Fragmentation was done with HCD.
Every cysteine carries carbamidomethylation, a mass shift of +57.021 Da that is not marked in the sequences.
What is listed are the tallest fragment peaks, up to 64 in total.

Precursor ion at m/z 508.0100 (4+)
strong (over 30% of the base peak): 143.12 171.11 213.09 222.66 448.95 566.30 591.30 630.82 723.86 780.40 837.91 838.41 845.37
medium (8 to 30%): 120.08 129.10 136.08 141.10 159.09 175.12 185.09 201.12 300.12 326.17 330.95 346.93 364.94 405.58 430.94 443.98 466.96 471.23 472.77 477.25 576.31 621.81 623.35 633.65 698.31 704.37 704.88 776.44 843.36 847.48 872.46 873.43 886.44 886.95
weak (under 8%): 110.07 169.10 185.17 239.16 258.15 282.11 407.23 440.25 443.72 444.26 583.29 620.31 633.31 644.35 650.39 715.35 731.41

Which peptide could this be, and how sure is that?
IGSPDIWEDEKAEDLRR, 99%

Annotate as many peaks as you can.
175.12 y1
222.66 y3^2+
444.26 y7^2+
566.30 y9^2+
630.82 y10^2+
723.86 y11^2+
780.40 y12^2+
837.91 y13^2+
886.44 y14^2+
591.30 y14^3+
443.72 y14^4+
620.31 y15^3+
171.11 b2
258.15 b3
621.81 y10-H2O^2+
715.35 y11-NH3^2+
143.12 a2
185.09 internal SP
213.09 internal PD
282.11 internal SPD-H2O
300.12 internal SPD
326.17 internal PDI
159.09 Imm-W
443.98 y14^4+ isotope
838.41 y13^2+ isotope
886.95 y14^2+ isotope